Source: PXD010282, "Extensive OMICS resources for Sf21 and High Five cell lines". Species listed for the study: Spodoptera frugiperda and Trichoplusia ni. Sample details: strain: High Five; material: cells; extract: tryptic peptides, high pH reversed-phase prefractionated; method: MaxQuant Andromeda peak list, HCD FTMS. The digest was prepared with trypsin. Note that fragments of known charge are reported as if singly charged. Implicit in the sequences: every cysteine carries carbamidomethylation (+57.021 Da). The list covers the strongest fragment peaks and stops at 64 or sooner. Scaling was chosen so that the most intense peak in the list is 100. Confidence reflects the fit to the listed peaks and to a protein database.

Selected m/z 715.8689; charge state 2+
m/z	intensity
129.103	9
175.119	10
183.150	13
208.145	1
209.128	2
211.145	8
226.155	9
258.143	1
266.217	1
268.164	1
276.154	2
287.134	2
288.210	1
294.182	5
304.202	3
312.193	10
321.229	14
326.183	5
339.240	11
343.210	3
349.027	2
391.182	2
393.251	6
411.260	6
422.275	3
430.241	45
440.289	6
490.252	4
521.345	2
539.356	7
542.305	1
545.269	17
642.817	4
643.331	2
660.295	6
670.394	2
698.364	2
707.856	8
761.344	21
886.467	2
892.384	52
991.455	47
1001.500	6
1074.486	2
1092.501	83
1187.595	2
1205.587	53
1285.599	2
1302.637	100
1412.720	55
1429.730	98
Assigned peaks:
  175.119 y1
  183.150 int PL-28
  208.145 b2-18
  209.128 b2-17
  211.145 int PL
  226.155 b2
  294.182 int PLT-18
  312.193 int PLT
  321.229 b3-18
  326.183 y3-17
  339.240 b3
  343.210 y3
  411.260 int PLTV
  422.275 b4-18
  430.241 y4
  440.289 b4
  521.345 b5-18
  539.356 b5
  542.305 int PLTVM
  545.269 y5
  642.817 y12-18(2+)
  660.295 y6
  670.394 b6
  761.344 y7
  886.467 b8
  892.384 y8
  991.455 y9
  1001.500 b9
  1074.486 y10-18
  1092.501 y10
  1205.587 y11
  1302.637 y12
Proposed peptide: KPLTVMTDDSPAR (very strong, 99%)
Chemical formula: C60H103N17O21S | Calculated mass: 1429.7235 Da | Matched intensity: 73% | Protein: Endoplasmic reticulum lectin 1 (LOC113497153, A0A7E5VVJ3) | Organism: Trichoplusia ni | Neutral mass: 1429.723 Da | Stretches of unproven order: P11-A12